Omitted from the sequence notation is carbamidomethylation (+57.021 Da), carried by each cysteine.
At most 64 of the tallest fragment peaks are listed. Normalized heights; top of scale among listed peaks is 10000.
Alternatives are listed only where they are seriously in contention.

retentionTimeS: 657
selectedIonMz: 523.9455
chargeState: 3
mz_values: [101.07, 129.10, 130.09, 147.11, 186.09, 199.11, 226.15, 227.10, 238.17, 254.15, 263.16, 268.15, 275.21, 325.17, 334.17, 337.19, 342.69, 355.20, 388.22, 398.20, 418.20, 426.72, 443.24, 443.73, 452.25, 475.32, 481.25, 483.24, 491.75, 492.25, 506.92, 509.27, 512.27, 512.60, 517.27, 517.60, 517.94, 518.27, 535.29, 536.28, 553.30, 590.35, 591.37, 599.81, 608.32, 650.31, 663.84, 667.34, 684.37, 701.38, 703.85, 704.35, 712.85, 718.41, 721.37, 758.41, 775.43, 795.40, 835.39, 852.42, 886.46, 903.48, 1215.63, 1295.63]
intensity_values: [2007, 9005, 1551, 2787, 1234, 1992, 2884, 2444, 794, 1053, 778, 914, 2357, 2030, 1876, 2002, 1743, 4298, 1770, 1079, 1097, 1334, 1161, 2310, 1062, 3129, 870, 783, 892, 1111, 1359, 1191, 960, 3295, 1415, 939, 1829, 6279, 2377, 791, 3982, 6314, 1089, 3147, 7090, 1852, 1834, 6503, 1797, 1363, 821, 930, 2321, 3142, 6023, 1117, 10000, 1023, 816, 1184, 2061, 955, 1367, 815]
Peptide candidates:
  KPEPTNQGQDSLKK 99%
Molecular formula: C66H112N20O24 | Calculated mass: 1568.8158 Da | Mass error: -0.7 ppm | Matched intensity: 88% | Cleavages seen: 12 of 13 | Neutral mass: 1568.815 Da
Marked peaks: 101.07 [imm(Q)] | 129.10 [y1-H2O+] | 130.09 [y1-NH3+] | 147.11 [y1+] | 186.09 [int QG] | 199.11 [int PT] | 226.15 [b2+] | 227.10 [int PE] | 238.17 [y4++] | 268.15 [b5-H2O++] | 275.21 [y2+] | 325.17 [b6-H2O++] | 334.17 [b6++] | 337.19 [b3-H2O+] | 355.20 [b3+] | 388.22 [y7++] | 398.20 [b7++] | 418.20 [b8-NH3++] | 426.72 [b8++] | 443.24 [y8-H2O++] | 443.73 [y8-NH3++] | 452.25 [b4+] | 475.32 [y4+] | 481.25 [y13+++] | 509.27 [y9++] | 517.94 [p-H2O+++] | 518.27 [p-NH3+++] | 535.29 [b5-H2O+] | 553.30 [b5+] | 590.35 [y5+] | 599.81 [y11-NH3++] | 608.32 [y11++] | 650.31 [b6-NH3+] | 663.84 [y12-H2O++] | 667.34 [b6+] | 701.38 [y6-NH3+] | 703.85 [b13-NH3++] | 704.35 [b13-NH3++ isotope] | 712.85 [y13-NH3++] | 718.41 [y6+] | 721.37 [y13++] | 758.41 [y7-NH3+] | 775.43 [y7+] | 795.40 [b7+] | 835.39 [b8-NH3+] | 852.42 [b8+] | 886.46 [y8-NH3+] | 903.48 [y8+] | 1215.63 [y11+] | 1295.63 [b12+]

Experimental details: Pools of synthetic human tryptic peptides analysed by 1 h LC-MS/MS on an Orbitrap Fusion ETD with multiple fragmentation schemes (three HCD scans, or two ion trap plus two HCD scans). Experimental condition: run type: standard. MS2 fragmentation method: HCD. No biological sample was used; the peptides were synthesised.